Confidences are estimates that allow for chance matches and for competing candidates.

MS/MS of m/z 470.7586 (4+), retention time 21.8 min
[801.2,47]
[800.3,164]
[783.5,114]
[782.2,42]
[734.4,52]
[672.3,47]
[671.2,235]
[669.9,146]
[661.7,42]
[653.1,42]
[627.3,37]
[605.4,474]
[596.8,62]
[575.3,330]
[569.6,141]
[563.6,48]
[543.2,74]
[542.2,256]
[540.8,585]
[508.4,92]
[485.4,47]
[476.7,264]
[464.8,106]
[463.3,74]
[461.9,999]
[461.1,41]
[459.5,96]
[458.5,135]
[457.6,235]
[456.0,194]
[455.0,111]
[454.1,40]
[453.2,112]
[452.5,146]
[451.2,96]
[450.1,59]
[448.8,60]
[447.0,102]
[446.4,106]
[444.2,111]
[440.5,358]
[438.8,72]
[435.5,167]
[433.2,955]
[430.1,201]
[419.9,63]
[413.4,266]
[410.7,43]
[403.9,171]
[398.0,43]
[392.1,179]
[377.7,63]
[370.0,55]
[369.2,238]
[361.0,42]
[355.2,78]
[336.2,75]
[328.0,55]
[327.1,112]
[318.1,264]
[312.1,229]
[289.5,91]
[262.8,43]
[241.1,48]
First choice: (+304.21)-K(+304.21)QSQEEETHR
Conf.: secure
Next best: -
PTMs: a TMTpro tag on the N-terminus and a TMTpro tag on K1 | Calculated mass: 1879.0045 Da | Mass error: +0.4 ppm | Matched intensity: 40% | Cleavages seen: 8 of 9 | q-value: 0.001 | Source protein: Titin (TTN, Q8WZ42) | Observed mass: 1879.005 Da
Matched peaks: y2 = 312.1, y5++ = 336.2, b1++ = 369.2, b2++ = 433.2, y7++ = 464.8, b3++ = 476.7, y8++ = 508.4, b4++ = 540.8, y4 = 542.2, y4 13C = 543.2, b5++ = 605.4, b6++ = 669.9, y5 = 671.2, y5 13C = 672.3, b7++ = 734.4, y6 = 800.3, y6 13C = 801.2

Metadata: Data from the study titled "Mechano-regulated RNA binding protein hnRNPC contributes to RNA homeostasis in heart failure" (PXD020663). The analysed material came from Homo sapiens. enzyme=trypsin. Instrument = Orbitrap Fusion Lumos; fragmentation = CID. MS2 resolution: low (0.5 m/z tolerance).